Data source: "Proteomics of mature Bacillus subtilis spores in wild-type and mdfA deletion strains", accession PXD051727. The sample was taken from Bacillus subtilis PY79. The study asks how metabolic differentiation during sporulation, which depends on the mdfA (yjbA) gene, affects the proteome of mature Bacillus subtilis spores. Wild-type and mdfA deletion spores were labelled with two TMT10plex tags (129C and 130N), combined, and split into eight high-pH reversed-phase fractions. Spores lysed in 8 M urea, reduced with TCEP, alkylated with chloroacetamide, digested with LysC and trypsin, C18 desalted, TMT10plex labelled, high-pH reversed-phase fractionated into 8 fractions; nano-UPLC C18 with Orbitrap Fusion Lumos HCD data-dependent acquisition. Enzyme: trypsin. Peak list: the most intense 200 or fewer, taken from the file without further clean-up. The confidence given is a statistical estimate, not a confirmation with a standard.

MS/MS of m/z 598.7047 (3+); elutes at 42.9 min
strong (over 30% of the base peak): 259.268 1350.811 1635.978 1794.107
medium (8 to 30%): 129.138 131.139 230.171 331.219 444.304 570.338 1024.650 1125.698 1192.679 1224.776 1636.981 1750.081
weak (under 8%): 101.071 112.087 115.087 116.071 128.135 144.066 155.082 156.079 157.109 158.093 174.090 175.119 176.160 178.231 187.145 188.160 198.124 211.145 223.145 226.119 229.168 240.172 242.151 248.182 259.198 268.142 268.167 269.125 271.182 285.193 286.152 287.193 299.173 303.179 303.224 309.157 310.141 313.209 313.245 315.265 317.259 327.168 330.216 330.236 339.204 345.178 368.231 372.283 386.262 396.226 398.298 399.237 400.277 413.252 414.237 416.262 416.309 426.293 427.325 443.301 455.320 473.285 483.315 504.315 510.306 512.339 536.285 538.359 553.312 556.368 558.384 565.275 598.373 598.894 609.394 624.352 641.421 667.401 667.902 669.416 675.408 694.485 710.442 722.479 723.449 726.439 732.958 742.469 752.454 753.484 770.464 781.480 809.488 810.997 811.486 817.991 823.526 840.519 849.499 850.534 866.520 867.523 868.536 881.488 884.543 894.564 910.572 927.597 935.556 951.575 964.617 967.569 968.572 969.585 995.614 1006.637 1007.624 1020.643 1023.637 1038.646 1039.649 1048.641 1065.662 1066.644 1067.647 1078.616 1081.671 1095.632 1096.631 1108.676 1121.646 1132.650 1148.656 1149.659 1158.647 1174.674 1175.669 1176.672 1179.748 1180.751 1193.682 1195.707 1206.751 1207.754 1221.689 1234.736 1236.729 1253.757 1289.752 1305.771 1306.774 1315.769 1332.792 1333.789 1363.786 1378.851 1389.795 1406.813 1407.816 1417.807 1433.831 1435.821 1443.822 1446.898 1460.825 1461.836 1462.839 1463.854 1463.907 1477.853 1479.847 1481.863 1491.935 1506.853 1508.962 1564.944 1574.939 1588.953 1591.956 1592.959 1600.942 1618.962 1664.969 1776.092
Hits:
  [TMT6plex]-TLPQTPK[TMT6plex]PGLQR - 99%
Monoisotopic mass: 1793.0929 Da | Cleavages seen: 11 of 11 | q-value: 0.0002 | Species: Bacillus subtilis | Order not shown by the fragments: none
Explained peaks: precursor 1794.107, y(10) 1350.811, y(7) 1024.650, b(2) 444.304, tag reporter 129.138, tag reporter 131.139, b(1) 331.219, b(7) 1224.776, cleaved tag 230.171, y(5) 570.338, y(8) 1125.698, y(11) 1463.907, b(4) 669.416, y(1) 175.119, b(5) 770.464, a(2) 416.309, y(5)-NH3 553.312, b(9) 1378.851, y(7)-NH3 1007.624, int PQTPK[TMT6plex] 781.480, y(9) 1253.757, a(1) 303.224, y(9)-NH3 1236.729, y(10)-H2O 1332.792, b(10) 1491.935, int PQT 327.168, a(4) 641.421, b(2)-H2O 426.293, a(5) 742.469, int PGLQ 396.226, int PGL 268.167, int PK[TMT6plex]PGLQ 850.534, y(10)-NH3(2+) 667.401, y(6) 927.597, y(10)-H2O 13C 1333.789, int TPK[TMT6plex] 556.368, y(2)-NH3 286.152, y(8)-NH3 1108.676, y(2) 303.179, y(4) 473.285, int PQT-H2O 309.157, y(6)-NH3 910.572, int PK[TMT6plex]PG 609.394, int PK[TMT6plex]PGL 722.479, y(1)-NH3 158.093, b(5)-H2O 752.454, b(6)-H2O 849.499, y(3)-NH3 399.237, imm(Q) 101.071, int GLQ 299.173, tag reporter 128.135, imm(R-NH3) 112.087, y(3) 416.262, y(11)-H2O(2+) 723.449, y(7)-NH3(2+) 504.315, y(1)-H2O 157.109, int LPQ 339.204, int TPK[TMT6plex]-H2O 538.359, int K[TMT6plex]PG 512.339, y(10)-NH3(2+) 13C 667.902